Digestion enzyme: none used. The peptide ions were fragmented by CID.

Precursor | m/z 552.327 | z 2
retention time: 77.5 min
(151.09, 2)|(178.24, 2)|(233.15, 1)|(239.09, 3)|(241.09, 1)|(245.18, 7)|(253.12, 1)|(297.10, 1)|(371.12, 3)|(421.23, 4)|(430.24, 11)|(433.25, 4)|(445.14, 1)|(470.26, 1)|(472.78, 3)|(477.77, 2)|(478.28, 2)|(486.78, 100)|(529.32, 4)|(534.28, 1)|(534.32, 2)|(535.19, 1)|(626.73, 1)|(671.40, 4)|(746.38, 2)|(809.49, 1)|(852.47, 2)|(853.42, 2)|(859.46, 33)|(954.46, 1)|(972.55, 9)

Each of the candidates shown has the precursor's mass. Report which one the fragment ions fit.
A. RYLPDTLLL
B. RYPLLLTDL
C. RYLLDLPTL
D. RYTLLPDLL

Best fit: A
Matched b and y ions per candidate: 8 for A, 2 for B, 5 for C and 5 for D.

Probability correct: 0.99
Labelled peaks: y2+ 245.18; b7-H2O++ 421.23; b7++ 430.24; b3+ 433.25; b8-H2O++ 477.77; b8-H2O++ M+1 478.28; b8++ 486.78; y6+ 671.40; b6+ 746.38; b7+ 859.46; b8+ 972.55